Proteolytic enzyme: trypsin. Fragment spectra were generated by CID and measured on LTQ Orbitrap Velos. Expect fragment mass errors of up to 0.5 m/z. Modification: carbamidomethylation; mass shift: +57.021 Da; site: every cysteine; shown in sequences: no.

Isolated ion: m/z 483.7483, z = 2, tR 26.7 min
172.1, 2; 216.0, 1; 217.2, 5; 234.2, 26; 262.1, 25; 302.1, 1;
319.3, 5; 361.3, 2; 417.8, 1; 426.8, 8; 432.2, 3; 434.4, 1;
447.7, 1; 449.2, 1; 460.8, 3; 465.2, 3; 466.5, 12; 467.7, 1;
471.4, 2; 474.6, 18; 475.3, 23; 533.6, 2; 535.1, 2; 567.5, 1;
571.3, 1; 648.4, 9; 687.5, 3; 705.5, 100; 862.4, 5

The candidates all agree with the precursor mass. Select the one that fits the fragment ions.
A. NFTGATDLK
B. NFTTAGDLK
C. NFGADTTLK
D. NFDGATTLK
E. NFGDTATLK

Answer: E

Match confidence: 0.99
Assigned peaks: {"a2": 234.2, "b2": 262.1, "b3": 319.3, "y3": 361.3, "y8++": 426.8, "y4": 432.2, "prec-H2O++": 474.6, "y5": 533.6, "y6": 648.4, "y7-H2O": 687.5, "y7": 705.5}